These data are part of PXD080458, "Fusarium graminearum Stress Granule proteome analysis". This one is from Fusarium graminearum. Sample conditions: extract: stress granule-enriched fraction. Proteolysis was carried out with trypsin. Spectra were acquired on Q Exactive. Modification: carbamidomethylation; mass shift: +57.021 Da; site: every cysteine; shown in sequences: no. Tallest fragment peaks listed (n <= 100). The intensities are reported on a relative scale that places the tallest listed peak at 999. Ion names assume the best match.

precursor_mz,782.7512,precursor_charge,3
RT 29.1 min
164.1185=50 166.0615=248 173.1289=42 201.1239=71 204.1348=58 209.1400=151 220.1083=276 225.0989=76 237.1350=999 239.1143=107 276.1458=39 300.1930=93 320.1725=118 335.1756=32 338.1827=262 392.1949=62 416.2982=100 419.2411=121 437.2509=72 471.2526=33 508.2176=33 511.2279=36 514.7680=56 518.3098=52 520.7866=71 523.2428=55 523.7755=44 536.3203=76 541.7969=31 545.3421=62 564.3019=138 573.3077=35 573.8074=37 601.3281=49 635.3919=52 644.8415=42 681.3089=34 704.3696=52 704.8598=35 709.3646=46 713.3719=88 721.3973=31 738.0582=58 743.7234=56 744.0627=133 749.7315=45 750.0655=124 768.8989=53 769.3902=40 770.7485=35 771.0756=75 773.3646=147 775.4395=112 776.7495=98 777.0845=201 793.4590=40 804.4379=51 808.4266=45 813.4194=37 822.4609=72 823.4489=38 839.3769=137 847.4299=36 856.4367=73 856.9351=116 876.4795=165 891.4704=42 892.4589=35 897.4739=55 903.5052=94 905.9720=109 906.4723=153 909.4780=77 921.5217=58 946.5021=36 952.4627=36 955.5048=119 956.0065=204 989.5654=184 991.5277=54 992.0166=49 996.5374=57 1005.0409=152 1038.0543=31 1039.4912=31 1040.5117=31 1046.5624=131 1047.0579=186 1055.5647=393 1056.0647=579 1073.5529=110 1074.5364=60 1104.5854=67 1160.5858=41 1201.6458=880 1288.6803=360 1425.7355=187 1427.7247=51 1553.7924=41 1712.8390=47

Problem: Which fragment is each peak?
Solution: y3 +LRK at 416.30, y4 +E at 545.34, y6 +TE at 775.44, y7 +T at 876.48, y8 +I at 989.57, y9 +D at 1104.59, y10 +P at 1201.65, y10^2 at 601.33, y11 +S at 1288.68, y11^2 at 644.84, y12 +H at 1425.74, y12^2 at 713.37, y13 +Q at 1553.79, y15^2 +SA at 856.44, y16^2 +V at 905.97, y17^2 +V at 955.50, y18^2 +V at 1005.04, y19^2 +T at 1055.56, y20^3 +H at 749.73, b2 +VH at 237.14, b3 +T at 338.18, b4 +V at 437.25, b5 +V at 536.32, b6 +V at 635.39, b8 +SA at 793.46, b9 +Q at 921.52, b11^2 +HS at 573.31, y12-H2O^2 at 704.37, y12-NH3^2 at 704.86, y15-H2O^2 at 847.43, y17-H2O^2 at 946.50, y19-H2O^2 at 1046.56, y19-NH3^2 at 1047.06, b3-H2O at 320.17, b4-H2O at 419.24, b5-H2O at 518.31, b9-H2O at 903.51, b10-H2O^2 at 520.79, b11-H2O^2 at 564.30, b17-H2O^2 at 892.46, a2 at 209.14, precursor-H2O^3 at 776.75, precursor-NH3^3 at 777.08, int. TV-CO at 173.13, int. TV at 201.12, int. HS at 225.10, int. HT at 239.11, int. TVV at 300.19, b11^2 isotope at 573.81, y15^2 isotope at 856.94, y16^2 isotope at 906.47, y17^2 isotope at 956.01, y19^2 isotope at 1056.06

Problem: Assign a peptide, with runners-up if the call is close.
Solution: VHTVVVSAQHSPDITTEELRK
Match confidence: firm, 99%